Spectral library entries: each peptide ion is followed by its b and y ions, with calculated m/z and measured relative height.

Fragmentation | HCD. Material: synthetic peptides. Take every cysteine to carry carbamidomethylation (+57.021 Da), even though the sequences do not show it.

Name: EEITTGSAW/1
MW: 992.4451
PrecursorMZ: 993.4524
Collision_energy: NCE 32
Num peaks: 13
205.10 30 y1
259.09 100 b2
276.13 29 y2
363.17 5 y3
372.18 40 b3
420.19 8 y4
473.22 18 b4
521.24 17 y5
574.27 4 b5
622.28 12 y6
631.29 6 b6
718.33 6 b7
789.36 4 b8

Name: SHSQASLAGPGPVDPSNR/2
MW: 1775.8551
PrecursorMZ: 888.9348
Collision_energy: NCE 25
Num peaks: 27
175.12 5 y1
225.10 28 b2
312.13 6 b3
376.19 2 y3
440.19 6 b4
473.25 100 y4
511.23 18 b5
588.27 14 y5
598.26 10 b6
711.34 15 b7
776.89 8 y16 2+
782.38 56 b8
784.39 6 y7
839.40 29 b9
845.42 4 y17 2+
938.47 34 y9
993.47 5 b11
995.49 72 y10
1066.53 36 y11
1179.61 11 y12
1189.60 12 b13
1266.64 19 y13
1304.62 52 b14
1337.68 11 y14
1465.74 7 y15
1552.77 22 y16
1602.75 3 b17

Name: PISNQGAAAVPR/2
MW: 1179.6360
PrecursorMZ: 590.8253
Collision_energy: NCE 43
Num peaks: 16
175.12 38 y1
211.14 62 b2
272.17 100 y2
298.18 29 b3
371.24 20 y3
412.22 9 b4
442.28 28 y4
513.31 36 y5
540.28 2 b5
584.35 19 y6
597.30 1 b6
641.37 73 y7
769.43 24 y8
883.47 20 y9
970.51 78 y10
1083.59 11 y11

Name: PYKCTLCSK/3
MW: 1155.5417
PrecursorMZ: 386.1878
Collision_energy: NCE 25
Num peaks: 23
147.11 17 y1
195.11 3 b3 2+
197.59 1 y3 2+
234.14 16 y2
254.13 2 y4 2+
261.12 13 b2
275.13 5 b4 2+
325.65 6 b5 2+
382.19 4 b6 2+
384.67 4 y6 2+
389.22 5 b3
394.18 66 y3
448.72 41 y7 2+
462.21 2 b7 2+
505.73 3 b8 2+
507.26 33 y4
530.25 100 y8 2+
549.25 4 b4
608.31 25 y5
650.30 5 b5
763.38 2 b6
768.34 52 y6
896.43 3 y7

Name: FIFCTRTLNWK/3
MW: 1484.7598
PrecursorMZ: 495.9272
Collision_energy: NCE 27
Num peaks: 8
147.11 2 y1
261.16 5 b2
333.19 2 y2
447.24 1 y3
459.76 1 y7 2+
539.78 6 y8 2+
613.31 100 y9 2+
669.85 16 y10 2+

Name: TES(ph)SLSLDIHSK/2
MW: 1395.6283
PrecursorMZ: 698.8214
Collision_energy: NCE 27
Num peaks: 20
147.11 4 y1
231.10 32 b2
234.14 20 y2
371.20 24 y3
398.10 8 b3
484.29 26 y4
485.13 3 b4
583.78 15 y10 2+
598.21 3 b5
599.31 39 y5
648.30 3 y11 2+
685.24 3 b6
712.40 28 y6
799.43 100 y7
912.51 15 y8
913.36 5 b8
999.55 24 y9
1163.50 4 b10
1166.55 25 y10
1250.53 2 b11

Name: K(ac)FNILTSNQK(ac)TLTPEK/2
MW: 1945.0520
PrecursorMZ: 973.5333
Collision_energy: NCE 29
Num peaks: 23
147.11 9 y1
276.16 7 y2
318.18 60 b2
373.21 100 y3
432.22 88 b3
474.26 42 y4
545.31 60 b4
587.34 10 y5
658.39 15 b5
688.39 19 y6
759.44 6 b6
787.43 1 b13 2+
858.49 12 y7
900.48 1 b15 2+
986.55 5 y8
1088.57 2 b9
1100.59 15 y9
1187.63 37 y10
1258.68 2 b10
1288.67 66 y11
1401.76 50 y12
1514.84 8 y13
1628.89 11 y14

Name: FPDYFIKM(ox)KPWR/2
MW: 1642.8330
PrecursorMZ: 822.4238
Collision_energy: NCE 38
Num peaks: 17
175.12 64 y1
245.13 25 b2
360.16 98 b3
431.24 11 y6 2+
456.24 19 b7 2+
458.25 100 y3
523.22 100 b4
561.32 9 y8 2+
586.35 68 y4
642.85 13 y9 2+
670.29 17 b5
733.38 40 y5
748.89 26 y11 2+
861.48 64 y6
974.56 49 y7
1121.63 23 y8
1399.72 15 y10

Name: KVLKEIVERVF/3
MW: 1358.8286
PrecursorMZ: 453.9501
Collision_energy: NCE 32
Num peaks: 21
166.09 12 y1
228.17 2 b2
265.15 2 y2
299.70 2 b5 2+
325.19 3 y5 2+
341.25 7 b3
356.24 2 b6 2+
421.26 14 y3
469.35 5 b4
470.30 12 b8 2+
510.30 20 y8 2+
548.35 3 b9 2+
550.30 73 y4
566.84 10 y9 2+
598.39 7 b5
616.37 10 y10 2+
649.37 100 y5
711.48 3 b6
762.45 37 y6
891.49 33 y7
1019.59 7 y8

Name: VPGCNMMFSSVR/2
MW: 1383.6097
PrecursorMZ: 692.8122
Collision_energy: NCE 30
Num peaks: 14
175.12 7 y1
197.13 5 b2
361.22 2 y3
414.18 1 b4
448.25 7 y4
566.24 1 y9 2+
595.32 13 y5
643.28 100 y11 2+
726.36 18 y6
857.40 8 y7
971.44 12 y8
1131.47 6 y9
1188.50 24 y10
1285.55 5 y11

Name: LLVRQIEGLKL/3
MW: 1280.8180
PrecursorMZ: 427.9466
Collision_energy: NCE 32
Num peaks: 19
132.10 9 y1
227.18 26 b2
260.20 67 y2
305.71 3 b5 2+
373.28 3 y3
430.30 19 y4
478.80 9 y8 2+
482.34 9 b4
528.33 100 y9 2+
559.34 14 y5
575.87 10 b10 2+
584.87 59 y10 2+
610.40 28 b5
672.43 2 y6
723.49 6 b6
800.49 2 y7
909.55 56 b8
956.59 1 y8
1022.64 2 b9

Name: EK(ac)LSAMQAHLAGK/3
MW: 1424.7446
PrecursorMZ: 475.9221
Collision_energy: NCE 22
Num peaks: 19
147.11 1 y1
204.13 2 y2
275.17 2 y3
298.68 1 y6 2+
300.16 7 b2
362.71 3 y7 2+
388.26 2 y4
413.24 2 b3
428.23 13 y8 2+
463.75 21 y9 2+
507.26 100 y10 2+
525.31 4 y5
563.81 99 y11 2+
571.31 1 b5
596.35 5 y6
648.86 2 y12 2+
724.41 4 y7
855.45 2 y8
926.49 1 y9

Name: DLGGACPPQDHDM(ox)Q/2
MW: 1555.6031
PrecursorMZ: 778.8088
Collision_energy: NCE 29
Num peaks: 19
147.08 3 y1
229.12 6 b2
286.14 3 b3
294.11 1 y2
343.16 9 b4
414.20 20 b5
443.67 1 y7 2+
492.20 12 y8 2+
572.21 9 y9 2+
574.23 11 b6
661.22 2 y5
664.75 4 y12 2+
789.28 1 y6
886.34 13 y7
983.39 100 y8
1143.42 16 y9
1214.46 3 y10
1271.48 3 y11
1328.50 3 y12

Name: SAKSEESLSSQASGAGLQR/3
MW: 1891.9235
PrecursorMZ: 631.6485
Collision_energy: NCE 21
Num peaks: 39
159.08 2 b2
175.12 6 y1
287.17 3 b3
303.18 8 y2
344.69 7 y7 2+
380.21 7 y8 2+
416.26 5 y3
416.71 6 b8 2+
444.24 8 y9 2+
460.22 14 b9 2+
473.28 34 y4
487.75 13 y10 2+
503.25 10 b5
503.74 4 b10 2+
531.27 10 y11 2+
544.32 16 y5
567.77 26 b11 2+
587.81 2 y12 2+
601.34 62 y6
603.29 58 b12 2+
631.33 52 y13 2+
646.80 20 b13 2+
675.31 5 b14 2+
688.37 100 y7
710.83 10 b15 2+
719.32 9 b7
739.34 2 b16 2+
759.41 57 y8
795.88 3 b17 2+
832.40 21 b8
859.91 2 b18 2+
867.93 1 y17 2+
887.47 10 y9
919.44 13 b9
974.50 6 y10
1006.47 6 b10
1061.53 5 y11
1134.53 4 b11
1205.56 3 b12